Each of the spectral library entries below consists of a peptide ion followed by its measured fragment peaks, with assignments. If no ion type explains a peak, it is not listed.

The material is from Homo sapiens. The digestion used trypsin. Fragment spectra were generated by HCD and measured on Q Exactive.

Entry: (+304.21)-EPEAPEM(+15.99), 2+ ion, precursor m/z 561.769
102.055:4 <E immonium>|141.102:2 <int(AP-CO)>|166.053:51 <y1>|
169.097:2 <int(AP)>|199.108:35 <int(PE-CO)>|227.102:50 <int(PE)>|
231.097:4 <y2-CH4SO>|277.085:39 <y2-H2O>|295.095:11 <y2>|
298.140:4 <int(PEA)>|305.213:8 <intact tag>|328.150:15 <y3-CH4SO>|
374.137:6 <y3-H2O>|392.148:42 <y3>|406.261:15 <a1>|
434.257:100 <b1>|463.186:2 <y4>|531.310:5 <b2>|
632.358:17 <a3>|660.352:63 <b3>|703.393:14 <a4>|
731.388:25 <b4>
Match probability: 98%

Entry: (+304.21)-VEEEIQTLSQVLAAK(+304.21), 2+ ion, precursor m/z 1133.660
305.214:66 <intact tag>|376.288:18 <a1>|404.282:49 <b1>|
451.320:100 <y1>|522.357:46 <y2>|533.326:19 <b2>|
593.394:47 <y3>|662.367:20 <b3>|791.411:79 <b4>|
805.544:22 <y5>|904.494:39 <b5>|1020.636:18 <y7>|
1032.552:46 <b6>|1115.583:13 <b7-H2O>
Match probability: 99%

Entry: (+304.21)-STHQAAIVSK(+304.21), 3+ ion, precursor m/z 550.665
101.071:25 <Q immonium>|110.072:52 <H immonium>|200.103:6 <int(QA)>|
271.139:9 <int(QAA)>|305.214:12 <intact tag>|315.680:24 <b3 2+>|
379.709:100 <b4 2+>|392.246:8 <b1>|406.714:8 <b5-NH3 2+>|
415.228:58 <b5 2+>|442.232:5 <b6-NH3 2+>|450.746:33 <b6 2+>|
451.320:27 <y1>|475.282:12 <b2-H2O>|493.293:30 <b2>|
538.352:37 <y2>|602.357:11 <a3>|630.353:44 <b3>|
637.420:34 <y3>|750.502:9 <y4>|821.537:8 <y5>|
892.576:8 <y6>
Match probability: 99%